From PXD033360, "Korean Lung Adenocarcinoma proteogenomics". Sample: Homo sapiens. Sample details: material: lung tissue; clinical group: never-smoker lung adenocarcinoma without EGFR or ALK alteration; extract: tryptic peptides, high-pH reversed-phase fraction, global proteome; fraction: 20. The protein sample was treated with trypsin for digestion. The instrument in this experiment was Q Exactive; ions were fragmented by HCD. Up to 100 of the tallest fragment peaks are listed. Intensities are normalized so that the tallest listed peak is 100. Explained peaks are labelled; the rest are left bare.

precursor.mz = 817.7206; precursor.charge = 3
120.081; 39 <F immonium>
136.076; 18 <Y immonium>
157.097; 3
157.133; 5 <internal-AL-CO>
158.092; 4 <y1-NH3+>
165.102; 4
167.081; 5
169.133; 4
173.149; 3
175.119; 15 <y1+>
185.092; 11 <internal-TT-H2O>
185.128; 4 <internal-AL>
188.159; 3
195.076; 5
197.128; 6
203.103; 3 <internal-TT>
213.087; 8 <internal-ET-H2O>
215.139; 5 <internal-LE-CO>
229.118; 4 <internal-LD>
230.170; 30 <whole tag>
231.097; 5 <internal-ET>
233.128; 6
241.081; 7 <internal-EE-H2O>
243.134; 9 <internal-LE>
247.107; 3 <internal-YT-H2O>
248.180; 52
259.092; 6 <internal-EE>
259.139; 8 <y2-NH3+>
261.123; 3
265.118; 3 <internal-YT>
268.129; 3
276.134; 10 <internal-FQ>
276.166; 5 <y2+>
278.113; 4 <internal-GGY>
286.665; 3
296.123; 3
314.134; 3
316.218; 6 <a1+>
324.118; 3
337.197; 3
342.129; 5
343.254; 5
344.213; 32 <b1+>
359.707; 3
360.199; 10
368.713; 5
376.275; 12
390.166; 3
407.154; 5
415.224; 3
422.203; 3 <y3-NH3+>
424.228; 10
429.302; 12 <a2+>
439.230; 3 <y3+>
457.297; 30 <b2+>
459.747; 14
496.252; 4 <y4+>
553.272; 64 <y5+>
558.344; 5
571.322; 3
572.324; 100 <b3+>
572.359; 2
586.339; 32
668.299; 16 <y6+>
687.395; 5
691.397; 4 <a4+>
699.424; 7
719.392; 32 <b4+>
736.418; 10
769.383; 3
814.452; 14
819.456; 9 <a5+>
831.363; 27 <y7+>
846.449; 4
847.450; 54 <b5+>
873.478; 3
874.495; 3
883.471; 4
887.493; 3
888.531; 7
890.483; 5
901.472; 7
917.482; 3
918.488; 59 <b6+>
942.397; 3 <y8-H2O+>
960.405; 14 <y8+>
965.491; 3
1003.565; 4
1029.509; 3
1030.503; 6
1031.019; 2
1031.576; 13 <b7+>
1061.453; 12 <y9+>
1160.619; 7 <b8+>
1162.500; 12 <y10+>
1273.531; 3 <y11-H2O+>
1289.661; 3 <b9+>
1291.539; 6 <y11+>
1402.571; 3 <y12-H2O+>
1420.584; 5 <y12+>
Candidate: [TMT6plex]-NLDFQALEETTEYDGGYTR (confident, 99%)
Modified residues: a TMT 6/10/11-plex tag on the N-terminus
Molecular formula: C104[13C]4H160N25[15N]O39
Theoretical neutral mass: 2450.1441 Da
Error: -1.7 ppm
Intensity explained: 70%
Protein: Ubiquitin-protein ligase E3A (UBE3A, Q05086)
Taxon: Homo sapiens
Measured neutral mass: 2450.140 Da
Order not fixed by the main ion series: none